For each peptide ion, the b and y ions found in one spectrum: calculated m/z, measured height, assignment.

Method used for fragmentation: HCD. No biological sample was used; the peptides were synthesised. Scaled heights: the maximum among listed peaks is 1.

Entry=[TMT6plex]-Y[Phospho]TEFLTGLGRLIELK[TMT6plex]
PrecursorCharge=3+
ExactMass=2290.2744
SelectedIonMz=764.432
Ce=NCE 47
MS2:
366.247, 0.020 y4 2+; 376.276, 1.000 y1
473.200, 0.500 b1; 489.360, 0.580 y2
529.350, 0.030 y7 2+; 574.248, 0.220 b2
585.892, 0.010 y8 2+; 614.403, 0.050 y9 2+
618.402, 0.390 y3; 664.927, 0.040 y10 2+
703.290, 0.710 b3; 721.469, 0.030 y11 2+
724.363, 0.040 b10 2+; 731.486, 0.180 y4
795.003, 0.040 y12 2+; 844.570, 0.110 y5
850.359, 0.550 b4; 859.524, 0.020 y13 2+
901.968, 0.030 b13 2+; 910.048, 0.030 y14 2+
963.443, 0.140 b5; 1057.693, 0.020 y7
1121.512, 0.050 b7; 1234.596, 0.020 b8
1291.617, 0.020 b9; 1328.846, 0.030 y10

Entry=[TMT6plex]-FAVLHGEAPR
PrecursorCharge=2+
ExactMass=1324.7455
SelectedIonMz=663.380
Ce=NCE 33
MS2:
175.119, 0.400 y1; 272.172, 0.380 y2
343.209, 1.000 y3; 377.239, 0.500 b1
399.247, 0.170 b5 2+; 427.758, 0.120 b6 2+
448.276, 0.590 b2; 492.279, 0.520 b7 2+
527.798, 0.690 b8 2+; 529.273, 0.390 y5
547.344, 0.830 b3; 660.428, 0.810 b4
666.332, 0.560 y6; 779.416, 0.630 y7
797.487, 0.140 b5; 854.509, 0.120 b6
878.484, 0.180 y8; 949.521, 0.820 y9
983.551, 0.800 b7; 1054.588, 0.480 b8

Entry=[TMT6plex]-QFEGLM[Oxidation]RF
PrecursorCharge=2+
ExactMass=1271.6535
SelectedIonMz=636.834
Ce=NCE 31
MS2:
166.086, 0.110 y1; 322.187, 0.080 y2
358.229, 0.480 b1; 505.297, 0.240 b2
554.295, 0.370 b7 2+; 582.307, 0.200 y4
634.340, 0.920 b3; 639.328, 0.320 y5
691.361, 0.530 b4; 768.371, 0.080 y6
804.445, 1.000 b5; 915.439, 0.340 y7
951.481, 0.160 b6

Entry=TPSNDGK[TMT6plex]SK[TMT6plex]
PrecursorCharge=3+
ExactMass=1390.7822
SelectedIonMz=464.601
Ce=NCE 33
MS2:
199.108, 0.080 b2; 376.276, 0.050 y1
439.297, 0.360 y4 2+; 463.308, 0.120 y2
496.811, 0.270 y5 2+; 553.832, 0.460 y6 2+
597.348, 1.000 y7 2+; 645.875, 0.110 y8 2+

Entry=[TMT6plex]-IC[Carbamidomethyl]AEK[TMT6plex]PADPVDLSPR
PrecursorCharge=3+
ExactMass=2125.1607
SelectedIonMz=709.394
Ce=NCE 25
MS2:
175.119, 0.020 y1; 272.172, 0.010 y2
343.254, 0.040 b1; 472.288, 0.270 y4
530.815, 0.100 b5 2+; 614.860, 0.030 b7 2+
672.373, 1.000 b8 2+; 712.409, 0.040 y11 2+
783.436, 0.420 y7; 812.449, 0.010 y13 2+
827.947, 0.410 b11 2+; 884.489, 0.030 b12 2+
892.464, 0.050 y14 2+; 928.005, 0.040 b13 2+
1066.553, 0.030 y10

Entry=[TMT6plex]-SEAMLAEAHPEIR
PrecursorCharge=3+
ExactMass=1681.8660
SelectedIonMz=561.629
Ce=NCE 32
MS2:
175.119, 0.143 y1; 257.653, 0.013 y4 2+
288.203, 0.286 y2; 326.182, 0.169 y5 2+
361.701, 0.091 y6 2+; 426.222, 0.039 y7 2+
446.245, 0.052 b2; 461.741, 0.091 y8 2+
514.298, 1.000 y4; 517.282, 0.273 b3
518.283, 0.065 y9 2+; 585.295, 0.130 b9 2+
648.322, 0.584 b4; 651.357, 0.273 y5
698.342, 0.117 b11 2+; 722.394, 0.221 y6
754.884, 0.026 b12 2+; 761.406, 0.351 b5
832.444, 0.234 b6; 851.437, 0.208 y7
922.474, 0.208 y8; 961.486, 0.260 b7
1032.523, 0.416 b8; 1035.558, 0.052 y9